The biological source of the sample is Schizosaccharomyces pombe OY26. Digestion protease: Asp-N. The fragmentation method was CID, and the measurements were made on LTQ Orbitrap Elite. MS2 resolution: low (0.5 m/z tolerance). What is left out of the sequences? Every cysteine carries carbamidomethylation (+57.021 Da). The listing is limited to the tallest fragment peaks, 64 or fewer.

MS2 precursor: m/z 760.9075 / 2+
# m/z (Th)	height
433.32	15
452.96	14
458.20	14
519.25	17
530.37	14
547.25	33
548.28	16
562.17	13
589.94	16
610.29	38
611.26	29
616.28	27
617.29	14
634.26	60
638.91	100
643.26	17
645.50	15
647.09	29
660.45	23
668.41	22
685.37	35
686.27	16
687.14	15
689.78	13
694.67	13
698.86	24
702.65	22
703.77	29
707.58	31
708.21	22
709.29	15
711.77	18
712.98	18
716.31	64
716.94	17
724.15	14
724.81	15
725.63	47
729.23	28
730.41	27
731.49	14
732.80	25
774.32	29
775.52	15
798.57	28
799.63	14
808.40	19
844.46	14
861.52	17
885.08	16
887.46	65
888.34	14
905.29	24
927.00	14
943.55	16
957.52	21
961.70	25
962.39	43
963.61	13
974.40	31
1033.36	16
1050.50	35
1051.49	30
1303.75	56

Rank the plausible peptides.
DINKYLNINSKQA - 99%

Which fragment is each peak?
887.46: y8 | 716.31: b12 2+ | 634.26: b5 | 1303.75: b11 | 1050.50: y9 | 547.25: y5 | 974.40: b8 | 774.32: y7 | 616.28: b5-H2O | 660.45: y6 | 957.52: b8-NH3 | 861.52: b7 | 589.94: y10 2+ | 433.32: y4 | 844.46: b7-NH3 | 888.34: y8 M+1